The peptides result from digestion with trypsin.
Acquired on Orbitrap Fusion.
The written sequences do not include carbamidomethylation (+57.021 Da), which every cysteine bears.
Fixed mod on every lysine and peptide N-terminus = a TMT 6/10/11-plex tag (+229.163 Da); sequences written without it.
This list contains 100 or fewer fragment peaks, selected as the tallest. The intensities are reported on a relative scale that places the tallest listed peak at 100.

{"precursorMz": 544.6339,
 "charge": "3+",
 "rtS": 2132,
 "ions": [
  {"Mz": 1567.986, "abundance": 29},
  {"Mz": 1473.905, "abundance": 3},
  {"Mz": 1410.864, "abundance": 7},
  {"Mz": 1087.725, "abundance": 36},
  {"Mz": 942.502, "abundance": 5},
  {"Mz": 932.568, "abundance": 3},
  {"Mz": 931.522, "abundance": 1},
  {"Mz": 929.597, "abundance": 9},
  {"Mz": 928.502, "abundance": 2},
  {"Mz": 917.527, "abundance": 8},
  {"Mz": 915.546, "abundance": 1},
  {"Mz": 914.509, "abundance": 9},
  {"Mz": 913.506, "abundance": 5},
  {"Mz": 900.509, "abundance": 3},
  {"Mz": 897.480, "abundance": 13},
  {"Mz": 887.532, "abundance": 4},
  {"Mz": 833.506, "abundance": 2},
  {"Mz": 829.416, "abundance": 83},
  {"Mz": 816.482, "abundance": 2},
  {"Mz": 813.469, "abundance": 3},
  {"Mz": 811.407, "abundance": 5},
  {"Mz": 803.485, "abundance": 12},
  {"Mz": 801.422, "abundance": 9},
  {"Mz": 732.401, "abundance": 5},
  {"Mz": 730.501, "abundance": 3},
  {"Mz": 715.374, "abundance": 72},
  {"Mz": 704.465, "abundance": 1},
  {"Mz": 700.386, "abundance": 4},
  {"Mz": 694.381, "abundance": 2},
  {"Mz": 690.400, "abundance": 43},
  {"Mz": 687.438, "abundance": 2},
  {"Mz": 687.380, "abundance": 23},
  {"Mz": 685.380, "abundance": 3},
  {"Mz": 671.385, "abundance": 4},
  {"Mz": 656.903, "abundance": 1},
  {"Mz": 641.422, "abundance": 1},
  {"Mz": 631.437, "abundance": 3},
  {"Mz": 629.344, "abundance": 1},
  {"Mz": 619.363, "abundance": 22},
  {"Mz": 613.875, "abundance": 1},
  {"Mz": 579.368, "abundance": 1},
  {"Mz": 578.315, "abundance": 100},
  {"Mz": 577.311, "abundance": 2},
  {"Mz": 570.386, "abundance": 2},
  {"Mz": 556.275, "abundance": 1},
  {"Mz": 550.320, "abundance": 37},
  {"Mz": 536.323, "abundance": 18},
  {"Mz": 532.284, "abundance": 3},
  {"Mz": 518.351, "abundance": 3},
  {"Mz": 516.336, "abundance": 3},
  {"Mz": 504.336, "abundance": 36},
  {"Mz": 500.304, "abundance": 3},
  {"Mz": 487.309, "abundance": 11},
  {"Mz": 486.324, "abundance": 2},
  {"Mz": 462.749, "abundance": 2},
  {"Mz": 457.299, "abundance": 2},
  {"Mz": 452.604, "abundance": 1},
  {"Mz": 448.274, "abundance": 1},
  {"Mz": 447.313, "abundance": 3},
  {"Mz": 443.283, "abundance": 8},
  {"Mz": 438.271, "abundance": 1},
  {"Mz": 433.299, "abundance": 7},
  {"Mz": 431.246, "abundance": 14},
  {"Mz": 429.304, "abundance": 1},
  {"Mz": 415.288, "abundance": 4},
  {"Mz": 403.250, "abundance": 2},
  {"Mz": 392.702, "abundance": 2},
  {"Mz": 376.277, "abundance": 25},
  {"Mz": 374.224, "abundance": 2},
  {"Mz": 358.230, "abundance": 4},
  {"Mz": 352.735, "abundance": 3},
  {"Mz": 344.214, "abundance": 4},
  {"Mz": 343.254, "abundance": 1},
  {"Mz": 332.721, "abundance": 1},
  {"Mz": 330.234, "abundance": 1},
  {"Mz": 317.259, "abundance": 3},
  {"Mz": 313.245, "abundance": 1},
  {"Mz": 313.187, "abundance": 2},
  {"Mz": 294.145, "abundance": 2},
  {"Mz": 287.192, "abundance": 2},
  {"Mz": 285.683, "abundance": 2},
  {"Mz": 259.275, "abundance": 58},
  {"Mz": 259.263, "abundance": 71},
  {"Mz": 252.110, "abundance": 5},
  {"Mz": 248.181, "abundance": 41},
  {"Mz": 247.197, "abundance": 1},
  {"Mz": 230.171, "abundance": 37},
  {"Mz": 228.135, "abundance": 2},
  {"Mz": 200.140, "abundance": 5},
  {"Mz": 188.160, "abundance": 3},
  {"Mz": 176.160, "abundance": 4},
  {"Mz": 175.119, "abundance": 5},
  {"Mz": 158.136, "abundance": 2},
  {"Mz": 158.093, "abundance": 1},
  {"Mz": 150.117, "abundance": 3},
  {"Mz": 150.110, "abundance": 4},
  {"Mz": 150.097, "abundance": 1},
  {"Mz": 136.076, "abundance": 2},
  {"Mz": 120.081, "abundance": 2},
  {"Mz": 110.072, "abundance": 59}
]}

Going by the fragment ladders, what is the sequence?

At charge 3+, a precursor m/z of 544.6339 gives a neutral mass of 1630.880 Da.

Here is the y series, read from the C-terminus and starting from water plus a proton (19.018):
y1 376.277: +357.259 = K(+229.16)
y2 504.336: +128.059 = Q
y3 619.363: +115.027 = D
y4 690.400: +71.037 = A
y5 803.485: +113.085 = L/I
y6 917.527: +114.042 = N
Subtract the last y ion from the whole peptide (MH+): 714.36 = a gap, left open

The b ladder begins at 1.007 (a proton) and is read from the N-terminus:
b1 287.192: +286.185 = G with the terminal +229.16
b2 374.224: +87.032 = S
b3 431.246: +57.022 = G
b4 578.315: +147.069 = F
b5 715.374: +137.059 = H
b6 829.416: +114.042 = N
b7 942.502: +113.086 = L/I

GSGFHNIADQK matches; calculated mass 1630.883 Da. Caveat: nothing in these steps tells L from I.

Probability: 0.99
Annotated peaks:
110.072  immonium H
120.081  immonium F
200.140  internal NI-28
228.135  internal NI
230.171  intact tag
252.110  internal HN
287.192  b1
374.224  b2
376.277  y1
403.250  a3
431.246  b3
462.749  b7-18(2+)
486.324  y2-18
487.309  y2-17
504.336  y2
550.320  a4
556.275  b9-17(2+)
578.315  b4
619.363  y3
687.380  a5
690.400  y4
715.374  b5
801.422  a6
803.485  y5
811.407  b6-18
829.416  b6
900.509  y6-17
914.509  a7
917.527  y6
942.502  b7